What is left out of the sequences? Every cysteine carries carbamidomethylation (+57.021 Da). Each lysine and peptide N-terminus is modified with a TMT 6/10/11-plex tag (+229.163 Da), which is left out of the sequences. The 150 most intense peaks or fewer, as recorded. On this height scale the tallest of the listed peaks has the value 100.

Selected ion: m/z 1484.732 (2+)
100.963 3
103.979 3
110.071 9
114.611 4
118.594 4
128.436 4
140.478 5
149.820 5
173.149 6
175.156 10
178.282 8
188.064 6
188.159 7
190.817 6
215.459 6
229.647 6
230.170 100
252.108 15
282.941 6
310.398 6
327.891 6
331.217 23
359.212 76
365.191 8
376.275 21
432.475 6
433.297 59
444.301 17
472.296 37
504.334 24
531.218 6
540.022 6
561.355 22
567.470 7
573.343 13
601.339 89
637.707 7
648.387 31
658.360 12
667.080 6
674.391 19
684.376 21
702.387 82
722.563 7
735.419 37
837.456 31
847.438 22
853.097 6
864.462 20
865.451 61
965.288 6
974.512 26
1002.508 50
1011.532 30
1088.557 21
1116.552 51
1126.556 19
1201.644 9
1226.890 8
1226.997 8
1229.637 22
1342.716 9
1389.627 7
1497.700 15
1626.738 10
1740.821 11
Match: EIETYHNLLEGGQEDFESSGAGK
Certainty: 99%
Mods: only the fixed ones
Molecular formula: C123[13C]8H200N30[15N]2O46
Theoretical neutral mass: 2967.4504 Da
Matched intensity: 85%
Protein match: Keratin, type I cytoskeletal 9 (KRT9, P35527)
Order taken from the database: G11-E14
Explained peaks:
110.071,imm(H)
230.170,cleaved tag
252.108,int(HN)
331.217,a1
359.212,b1
365.191,int(HNL)
376.275,y1
433.297,y2
444.301,a2
472.296,b2
504.334,y3
531.218,int(ETYH)
561.355,y4
573.343,a3
601.339,b3
648.387,y5
674.391,a4
684.376,b4-H2O
702.387,b4
735.419,y6
837.456,a5
847.438,b5-H2O
864.462,y7
865.451,b5
974.512,a6
1002.508,b6
1011.532,y8
1088.557,a7
1116.552,b7
1126.556,y9
1201.644,a8
1229.637,b8
1342.716,b9
1497.700,y13
1626.738,y14

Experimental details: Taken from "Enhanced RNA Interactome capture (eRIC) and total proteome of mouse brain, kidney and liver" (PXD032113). organism=Mus musculus. Sample details: strain: C57BL/6J; genotype: wild type. Protein digestion was performed with trypsin. Spectra from Orbitrap Fusion Lumos.